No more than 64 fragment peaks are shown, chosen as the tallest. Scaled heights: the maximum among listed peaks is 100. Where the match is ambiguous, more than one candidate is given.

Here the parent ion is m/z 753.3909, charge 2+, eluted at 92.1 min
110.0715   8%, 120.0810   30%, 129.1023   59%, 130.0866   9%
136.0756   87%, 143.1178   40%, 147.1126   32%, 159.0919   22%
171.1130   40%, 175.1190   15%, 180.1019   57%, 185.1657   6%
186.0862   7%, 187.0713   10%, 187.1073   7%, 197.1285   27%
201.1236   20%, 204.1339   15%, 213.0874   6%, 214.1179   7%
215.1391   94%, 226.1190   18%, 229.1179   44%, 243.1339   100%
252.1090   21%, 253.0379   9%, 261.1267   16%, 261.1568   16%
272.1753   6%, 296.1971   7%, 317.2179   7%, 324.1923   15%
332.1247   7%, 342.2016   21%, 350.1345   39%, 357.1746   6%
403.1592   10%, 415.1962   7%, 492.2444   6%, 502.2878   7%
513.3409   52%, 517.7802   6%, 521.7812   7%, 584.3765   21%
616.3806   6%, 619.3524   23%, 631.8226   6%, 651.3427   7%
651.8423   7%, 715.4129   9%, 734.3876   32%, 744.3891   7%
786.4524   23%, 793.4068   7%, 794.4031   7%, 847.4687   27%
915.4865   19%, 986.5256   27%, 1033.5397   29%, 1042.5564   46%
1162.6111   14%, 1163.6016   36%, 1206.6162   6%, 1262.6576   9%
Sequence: AVEGYAEAMAPVLGK (confidence 0.99)
PTMs: none; Bond coverage: 12 of 14
Assigned peaks: {"136.0756": "Y immonium", "129.1023": "y1-H2O", "513.3409": "y5", "171.1130": "b2", "143.1178": "a2", "350.1345": "int(EGY)", "147.1126": "y1", "986.5256": "y10", "786.4524": "y8", "584.3765": "y6", "915.4865": "y9", "204.1339": "y2", "715.4129": "y7", "130.0866": "y1-NH3", "744.3891": "precursor-H2O^2+", "187.1073": "y2-NH3", "332.1247": "int(EAM)", "317.2179": "y3", "1206.6162": "y12", "357.1746": "b4"}

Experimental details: organism=Nematostella vectensis. Enzyme: trypsin. MS/MS on Q Exactive, fragmentation by HCD.